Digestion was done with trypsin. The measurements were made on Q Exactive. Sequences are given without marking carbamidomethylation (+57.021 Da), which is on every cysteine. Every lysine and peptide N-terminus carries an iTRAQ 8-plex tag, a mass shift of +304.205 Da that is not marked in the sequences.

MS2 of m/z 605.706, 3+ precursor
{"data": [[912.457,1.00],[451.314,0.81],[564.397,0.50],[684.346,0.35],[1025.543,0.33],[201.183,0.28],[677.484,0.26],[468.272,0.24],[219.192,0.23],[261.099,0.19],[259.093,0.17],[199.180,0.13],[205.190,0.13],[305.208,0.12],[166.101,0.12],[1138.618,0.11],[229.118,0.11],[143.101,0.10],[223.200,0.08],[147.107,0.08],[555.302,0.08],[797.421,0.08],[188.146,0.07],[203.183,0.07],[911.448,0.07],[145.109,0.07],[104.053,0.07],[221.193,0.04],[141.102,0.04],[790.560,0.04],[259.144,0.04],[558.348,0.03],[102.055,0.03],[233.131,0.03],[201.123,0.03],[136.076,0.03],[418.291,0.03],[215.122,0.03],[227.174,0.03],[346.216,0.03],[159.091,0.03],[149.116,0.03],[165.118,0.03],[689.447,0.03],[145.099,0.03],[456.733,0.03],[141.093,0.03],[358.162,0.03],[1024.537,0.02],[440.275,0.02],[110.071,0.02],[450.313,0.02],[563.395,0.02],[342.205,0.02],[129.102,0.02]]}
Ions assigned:
912.457 → b5
451.314 → y1
564.397 → y2
684.346 → b3
1025.543 → b6
677.484 → y3
468.272 → b1
199.180 → internal II-CO
305.208 → cleaved tag
1138.618 → b7
229.118 → internal ID
555.302 → b2
797.421 → b4
790.560 → y4
102.055 → Imm-E
201.123 → internal ID-CO
136.076 → Imm-Y
227.174 → internal II
440.275 → a1
Sequences that fit:
  YSEIDIILLK, probability 0.99
Modified residues: only the fixed ones; Share of listed intensity explained: 65%; Cleavages seen: 9 of 9; Measured neutral mass: 1814.096 Da; Order taken from the database: none